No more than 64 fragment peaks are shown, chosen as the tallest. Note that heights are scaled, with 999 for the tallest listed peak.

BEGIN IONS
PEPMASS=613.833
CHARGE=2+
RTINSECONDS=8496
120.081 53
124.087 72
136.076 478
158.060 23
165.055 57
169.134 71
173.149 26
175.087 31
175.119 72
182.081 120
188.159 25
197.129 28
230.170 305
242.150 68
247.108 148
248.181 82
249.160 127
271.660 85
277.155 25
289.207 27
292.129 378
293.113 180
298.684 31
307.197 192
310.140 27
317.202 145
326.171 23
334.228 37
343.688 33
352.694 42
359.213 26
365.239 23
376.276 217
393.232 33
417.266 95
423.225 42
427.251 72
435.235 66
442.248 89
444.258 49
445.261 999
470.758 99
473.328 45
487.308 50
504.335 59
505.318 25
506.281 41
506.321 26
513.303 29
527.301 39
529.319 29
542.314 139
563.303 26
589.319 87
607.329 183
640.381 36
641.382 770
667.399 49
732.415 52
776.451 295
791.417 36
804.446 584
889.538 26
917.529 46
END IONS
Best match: [TMT6plex]-SQPVYIQY [confident]
PTMs: a TMT 6/10/11-plex tag on the N-terminus; Calculated mass: 1225.6546 Da; Matched intensity: 67%; Bond coverage: 7 of 7; From protein: Polypyrimidine tract-binding protein 3 (PTBP3, O95758); Taxon: Homo sapiens; Precursor neutral mass: 1225.651 Da; Termini: one end was not made by the enzyme
Annotated peaks: {"b2": 445.261, "b4": 641.382, "b5": 804.446, "imm. Y": 136.076, "y2-H2O": 292.129, "whole tag": 230.170, "a5": 776.451, "y2-NH3": 293.113, "b1": 317.202, "b3": 542.314, "int(YI-CO)": 249.160, "y1": 182.081, "a2": 417.266, "b2-H2O": 427.251, "int(PV-CO)": 169.134, "int(IQ)": 242.150, "b6": 917.529, "y3": 423.225, "int(PV)": 197.129, "a1": 289.207, "y2": 310.140, "a6": 889.538, "int(YI)": 277.155}

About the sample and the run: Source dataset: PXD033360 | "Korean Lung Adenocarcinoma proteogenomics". Source organism: Homo sapiens. The proteins were cleaved with trypsin. Setup: Q Exactive, HCD.